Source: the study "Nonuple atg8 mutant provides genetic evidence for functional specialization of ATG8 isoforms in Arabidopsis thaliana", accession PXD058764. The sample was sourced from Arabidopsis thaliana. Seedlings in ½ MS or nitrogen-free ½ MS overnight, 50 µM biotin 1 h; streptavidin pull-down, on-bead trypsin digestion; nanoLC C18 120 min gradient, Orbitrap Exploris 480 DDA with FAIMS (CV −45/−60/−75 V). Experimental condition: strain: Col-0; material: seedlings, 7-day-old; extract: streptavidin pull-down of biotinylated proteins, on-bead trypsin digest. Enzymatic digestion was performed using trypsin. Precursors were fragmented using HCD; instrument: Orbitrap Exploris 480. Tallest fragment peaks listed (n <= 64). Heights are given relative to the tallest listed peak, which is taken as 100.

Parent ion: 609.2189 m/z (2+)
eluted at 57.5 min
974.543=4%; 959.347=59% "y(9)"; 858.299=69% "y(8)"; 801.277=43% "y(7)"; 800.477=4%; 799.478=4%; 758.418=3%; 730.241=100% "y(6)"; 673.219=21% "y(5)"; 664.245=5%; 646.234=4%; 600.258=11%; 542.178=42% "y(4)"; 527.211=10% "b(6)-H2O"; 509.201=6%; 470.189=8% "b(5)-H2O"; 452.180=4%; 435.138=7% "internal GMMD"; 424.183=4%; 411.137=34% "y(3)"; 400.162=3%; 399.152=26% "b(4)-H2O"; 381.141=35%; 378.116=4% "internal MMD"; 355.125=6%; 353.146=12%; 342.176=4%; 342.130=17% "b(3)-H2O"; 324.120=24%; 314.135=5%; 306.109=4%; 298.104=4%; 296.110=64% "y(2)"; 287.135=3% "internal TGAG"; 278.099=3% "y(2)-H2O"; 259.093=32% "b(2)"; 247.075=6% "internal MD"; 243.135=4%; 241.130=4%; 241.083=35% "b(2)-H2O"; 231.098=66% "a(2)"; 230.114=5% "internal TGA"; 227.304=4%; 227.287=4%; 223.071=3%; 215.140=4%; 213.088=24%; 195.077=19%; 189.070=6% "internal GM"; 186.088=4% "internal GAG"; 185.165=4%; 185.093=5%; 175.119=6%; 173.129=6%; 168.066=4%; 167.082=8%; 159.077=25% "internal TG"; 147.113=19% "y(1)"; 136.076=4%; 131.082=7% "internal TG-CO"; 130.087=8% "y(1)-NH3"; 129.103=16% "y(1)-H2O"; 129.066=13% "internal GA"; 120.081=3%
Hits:
- EETGAGMMDC(mmts)K - confident, 99%
Monoisotopic mass: 1216.4233 Da
Backbone bonds with an ion: 9 of 10
Measured neutral mass: 1216.423 Da
Residues the ladder does not order: none